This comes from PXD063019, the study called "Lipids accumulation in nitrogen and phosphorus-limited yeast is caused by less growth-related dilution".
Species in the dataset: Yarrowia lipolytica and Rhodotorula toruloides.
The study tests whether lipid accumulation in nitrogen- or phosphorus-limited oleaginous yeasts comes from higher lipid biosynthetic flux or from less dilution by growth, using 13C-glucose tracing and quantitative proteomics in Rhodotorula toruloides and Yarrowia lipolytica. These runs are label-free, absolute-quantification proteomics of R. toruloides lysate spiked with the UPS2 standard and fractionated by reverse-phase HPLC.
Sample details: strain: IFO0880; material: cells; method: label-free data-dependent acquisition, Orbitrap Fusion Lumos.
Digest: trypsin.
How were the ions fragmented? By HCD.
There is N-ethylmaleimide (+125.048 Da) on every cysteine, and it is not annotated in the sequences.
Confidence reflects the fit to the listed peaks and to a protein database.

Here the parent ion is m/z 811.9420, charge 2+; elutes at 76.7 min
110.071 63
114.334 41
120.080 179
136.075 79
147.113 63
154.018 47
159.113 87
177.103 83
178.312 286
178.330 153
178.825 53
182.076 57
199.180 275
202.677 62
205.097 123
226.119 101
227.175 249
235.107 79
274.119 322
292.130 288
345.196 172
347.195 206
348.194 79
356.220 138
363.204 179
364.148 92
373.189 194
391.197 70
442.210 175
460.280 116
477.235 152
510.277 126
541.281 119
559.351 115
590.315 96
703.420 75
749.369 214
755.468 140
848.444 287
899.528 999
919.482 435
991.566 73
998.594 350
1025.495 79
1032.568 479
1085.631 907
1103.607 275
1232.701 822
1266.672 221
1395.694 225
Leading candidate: FGSVFSVSGPVVIAEK - 99%
Mods: none
Elemental formula: C76H119N17O22
Calculated monoisotopic mass: 1621.8716 Da
Precursor error: -1.3 ppm
Explained intensity: 51%
Precursor neutral mass: 1621.869 Da
Order not fixed by the main ion series: F1-G2, S8-G9, P10-V11, A14-E15
Identified fragments:
110.071 63 none
114.334 41 none
120.080 179 Imm-F
136.075 79 none
147.113 63 y1
154.018 47 none
159.113 87 none
177.103 83 a2
178.312 286 none
178.330 153 none
178.825 53 none
182.076 57 none
199.180 275 none
202.677 62 none
205.097 123 b2
226.119 101 none
227.175 249 none
235.107 79 FS internal
274.119 322 b3-H2O
292.130 288 b3
345.196 172 none
347.195 206 y3
348.194 79 none
356.220 138 none
363.204 179 a4
364.148 92 none
373.189 194 b4-H2O
391.197 70 b4
442.210 175 none
460.280 116 y4
477.235 152 none
510.277 126 none
541.281 119 none
559.351 115 y5
590.315 96 none
703.420 75 none
749.369 214 none
755.468 140 y7
848.444 287 none
899.528 999 y9
919.482 435 none
991.566 73 none
998.594 350 y10
1025.495 79 none
1032.568 479 none
1085.631 907 y11
1103.607 275 none
1232.701 822 y12
1266.672 221 none
1395.694 225 none